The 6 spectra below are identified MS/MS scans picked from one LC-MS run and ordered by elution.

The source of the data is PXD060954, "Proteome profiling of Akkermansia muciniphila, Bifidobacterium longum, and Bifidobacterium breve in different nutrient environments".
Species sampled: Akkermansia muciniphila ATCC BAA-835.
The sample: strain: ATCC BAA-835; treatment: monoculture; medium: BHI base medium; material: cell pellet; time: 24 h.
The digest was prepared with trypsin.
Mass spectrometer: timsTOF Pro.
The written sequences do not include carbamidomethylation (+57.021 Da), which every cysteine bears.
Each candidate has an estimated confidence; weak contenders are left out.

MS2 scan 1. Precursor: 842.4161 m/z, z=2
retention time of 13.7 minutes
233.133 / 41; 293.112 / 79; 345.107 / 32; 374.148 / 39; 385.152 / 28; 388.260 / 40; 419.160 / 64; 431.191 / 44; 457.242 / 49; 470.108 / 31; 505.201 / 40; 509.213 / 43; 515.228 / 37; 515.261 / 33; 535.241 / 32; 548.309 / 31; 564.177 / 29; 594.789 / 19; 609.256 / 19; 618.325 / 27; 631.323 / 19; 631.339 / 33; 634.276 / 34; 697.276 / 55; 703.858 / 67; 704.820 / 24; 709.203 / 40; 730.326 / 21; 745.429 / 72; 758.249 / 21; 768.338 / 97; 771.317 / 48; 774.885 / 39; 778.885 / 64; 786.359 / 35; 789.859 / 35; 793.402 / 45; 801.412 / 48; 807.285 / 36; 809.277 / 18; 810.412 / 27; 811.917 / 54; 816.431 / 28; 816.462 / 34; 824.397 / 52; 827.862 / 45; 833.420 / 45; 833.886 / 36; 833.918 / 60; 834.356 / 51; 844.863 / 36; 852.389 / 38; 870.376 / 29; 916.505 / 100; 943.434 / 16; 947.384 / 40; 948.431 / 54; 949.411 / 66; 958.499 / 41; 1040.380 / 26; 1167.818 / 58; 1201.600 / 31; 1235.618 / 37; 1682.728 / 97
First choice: M(ox)ISTTM(ox)ATALNEQIK
Match confidence: 0.90
Lower-ranked matches: n/a
Bond coverage: 5 of 14; Protein match: Ferritin (CXU09_11895, A0A2N8IAX4); Neutral mass: 1682.818 Da
Assigned peaks:
a2+: 233.133
y3+: 388.260
b4-H2O+: 431.191
y11++: 618.325
y5+: 631.339
b6+: 697.276
y13-NH3++: 703.858
b7+: 768.338
p-CH4SO++: 810.412
p-H2O++: 833.420
p-NH3++: 833.918
y8+: 916.505
y11+: 1235.618

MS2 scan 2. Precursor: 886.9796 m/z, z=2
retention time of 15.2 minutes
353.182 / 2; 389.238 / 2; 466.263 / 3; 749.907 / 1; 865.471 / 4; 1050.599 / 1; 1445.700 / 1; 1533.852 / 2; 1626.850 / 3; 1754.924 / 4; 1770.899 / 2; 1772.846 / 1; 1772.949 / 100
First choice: (pyro)-QQLIQEGKPEHLLEK
Match confidence: 0.90
Lower-ranked matches: n/a
Bond coverage: 7 of 14; Protein match: Elongation factor Ts (tsf, B2UPX5); Neutral mass: 1771.945 Da
Assigned peaks:
b3+: 353.182
y3+: 389.238
b4+: 466.263
y7+: 865.471
y9+: 1050.599
y13+: 1533.852
b14+: 1626.850
p+: 1772.949

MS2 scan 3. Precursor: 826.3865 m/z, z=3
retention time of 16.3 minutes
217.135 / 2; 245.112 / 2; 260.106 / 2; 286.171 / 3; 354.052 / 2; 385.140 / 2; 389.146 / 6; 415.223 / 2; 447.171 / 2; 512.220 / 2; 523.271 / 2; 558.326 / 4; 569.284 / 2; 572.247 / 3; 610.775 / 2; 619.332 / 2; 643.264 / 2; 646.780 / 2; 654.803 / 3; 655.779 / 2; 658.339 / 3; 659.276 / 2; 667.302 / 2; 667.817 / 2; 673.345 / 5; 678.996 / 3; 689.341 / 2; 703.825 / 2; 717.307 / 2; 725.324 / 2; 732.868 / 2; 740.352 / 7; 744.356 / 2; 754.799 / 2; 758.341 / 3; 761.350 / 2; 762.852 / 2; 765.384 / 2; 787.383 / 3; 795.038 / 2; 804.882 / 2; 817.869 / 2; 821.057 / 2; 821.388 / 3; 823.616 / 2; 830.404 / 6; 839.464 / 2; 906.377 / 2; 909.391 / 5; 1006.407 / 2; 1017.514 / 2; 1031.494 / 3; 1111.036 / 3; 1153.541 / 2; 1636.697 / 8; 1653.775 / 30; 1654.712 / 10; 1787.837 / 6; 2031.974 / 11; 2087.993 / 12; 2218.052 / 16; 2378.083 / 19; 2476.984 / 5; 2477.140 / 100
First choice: VCEGPFQSQEGTIEEIDPEKGK
Match confidence: 0.90
Lower-ranked matches: n/a
Bond coverage: 9 of 21; Protein match: Transcription termination/antitermination protein NusG (nusG, B2UQY7); Neutral mass: 2476.138 Da
Assigned peaks:
b2+: 260.106
b3+: 389.146
y5+: 558.326
y12++: 658.339
y6+: 673.345
y15-H2O++: 821.388
y15++: 830.404
y16+: 1787.837
y18+: 2031.974
y20+: 2218.052
y21+: 2378.083
p+: 2477.140

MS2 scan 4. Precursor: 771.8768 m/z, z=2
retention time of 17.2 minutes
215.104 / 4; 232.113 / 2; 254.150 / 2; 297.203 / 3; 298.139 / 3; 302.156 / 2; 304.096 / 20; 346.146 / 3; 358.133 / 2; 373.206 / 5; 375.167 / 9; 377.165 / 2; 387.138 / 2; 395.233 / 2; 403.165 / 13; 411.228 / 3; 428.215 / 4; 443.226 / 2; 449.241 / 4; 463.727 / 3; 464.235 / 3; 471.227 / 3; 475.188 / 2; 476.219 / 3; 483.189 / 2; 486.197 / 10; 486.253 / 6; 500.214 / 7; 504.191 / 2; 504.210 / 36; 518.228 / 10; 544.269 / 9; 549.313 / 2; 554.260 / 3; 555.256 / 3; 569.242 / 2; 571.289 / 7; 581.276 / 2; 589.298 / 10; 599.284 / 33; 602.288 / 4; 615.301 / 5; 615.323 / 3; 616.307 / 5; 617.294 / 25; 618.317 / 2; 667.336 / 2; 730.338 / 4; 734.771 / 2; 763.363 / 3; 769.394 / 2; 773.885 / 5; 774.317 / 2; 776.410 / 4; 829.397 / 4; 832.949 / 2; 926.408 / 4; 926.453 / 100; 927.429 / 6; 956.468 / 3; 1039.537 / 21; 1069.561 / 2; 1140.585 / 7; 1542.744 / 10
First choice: GMDVTLPVDAGNPEK
Match confidence: 0.99
Lower-ranked matches: n/a
Bond coverage: 9 of 14; Protein match: Uncharacterized protein (Amuc_1828, B2UN35); Neutral mass: 1541.739 Da
Assigned peaks:
b3+: 304.096
int(DAGN): 358.133
y3+: 373.206
a4+: 375.167
b4+: 403.165
y9++: 463.727
b5-H2O+: 486.197
b5+: 504.210
y5+: 544.269
a6+: 589.298
b6-H2O+: 599.284
y6+: 615.301
b6+: 617.294
y7+: 730.338
p-NH3++: 763.363
y8+: 829.397
y9+: 926.453
y10+: 1039.537
y11+: 1140.585
p+: 1542.744

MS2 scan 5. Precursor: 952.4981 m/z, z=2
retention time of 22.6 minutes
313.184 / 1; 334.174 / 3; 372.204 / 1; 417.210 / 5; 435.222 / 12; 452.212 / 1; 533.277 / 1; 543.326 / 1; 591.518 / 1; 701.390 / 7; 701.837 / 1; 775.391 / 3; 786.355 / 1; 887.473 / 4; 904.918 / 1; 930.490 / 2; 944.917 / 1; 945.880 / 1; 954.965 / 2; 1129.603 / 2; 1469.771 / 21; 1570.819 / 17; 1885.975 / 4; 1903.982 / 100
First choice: YGITPGSVELWGTGTPLR
Match confidence: 0.90
Lower-ranked matches: n/a
Bond coverage: 6 of 17; Protein match: GDP-L-fucose synthase (fcl, B2URI8); Neutral mass: 1902.982 Da
Assigned peaks:
b3+: 334.174
b4-H2O+: 417.210
b4+: 435.222
y5+: 543.326
y7+: 701.390
b8+: 775.391
y8+: 887.473
y10+: 1129.603
y14+: 1469.771
y15+: 1570.819
p+: 1903.982

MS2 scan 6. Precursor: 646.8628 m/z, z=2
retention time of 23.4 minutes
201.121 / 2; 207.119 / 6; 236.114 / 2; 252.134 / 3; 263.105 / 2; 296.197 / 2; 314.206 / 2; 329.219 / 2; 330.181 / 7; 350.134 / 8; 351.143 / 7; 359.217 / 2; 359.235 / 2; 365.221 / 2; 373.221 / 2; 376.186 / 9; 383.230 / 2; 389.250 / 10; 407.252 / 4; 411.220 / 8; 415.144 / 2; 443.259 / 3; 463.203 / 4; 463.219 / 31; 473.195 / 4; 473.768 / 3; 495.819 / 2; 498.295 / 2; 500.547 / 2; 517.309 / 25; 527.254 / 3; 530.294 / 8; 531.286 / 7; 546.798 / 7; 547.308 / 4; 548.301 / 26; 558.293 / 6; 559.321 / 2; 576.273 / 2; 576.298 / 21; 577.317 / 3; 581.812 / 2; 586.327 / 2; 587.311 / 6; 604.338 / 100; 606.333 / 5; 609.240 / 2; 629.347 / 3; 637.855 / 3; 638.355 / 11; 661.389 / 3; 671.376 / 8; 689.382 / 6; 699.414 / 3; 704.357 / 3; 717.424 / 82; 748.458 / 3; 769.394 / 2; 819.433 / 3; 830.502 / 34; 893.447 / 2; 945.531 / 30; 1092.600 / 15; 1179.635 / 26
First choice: ISFDLLSQTLR
Match confidence: 0.99
Lower-ranked matches: n/a
Bond coverage: 8 of 10; Protein match: Riboflavin synthase (Amuc_1618, B2ULZ4); Neutral mass: 1291.711 Da
Assigned peaks:
b2+: 201.121
int(LLS-H2O): 296.197
int(LLS): 314.206
b3-H2O+: 330.181
int(SFD): 350.134
y6++: 359.217
int(FDL): 376.186
y3+: 389.250
b4+: 463.219
y4+: 517.309
y9++: 546.798
a5+: 548.301
b5-H2O+: 558.293
b5+: 576.298
y10-NH3++: 581.812
y5-H2O+: 586.327
y5-NH3+: 587.311
y5+: 604.338
p-H2O++: 637.855
p-NH3++: 638.355
a6+: 661.389
b6-H2O+: 671.376
b6+: 689.382
y6-H2O+: 699.414
y6+: 717.424
y7+: 830.502
y8+: 945.531
y9+: 1092.600
y10+: 1179.635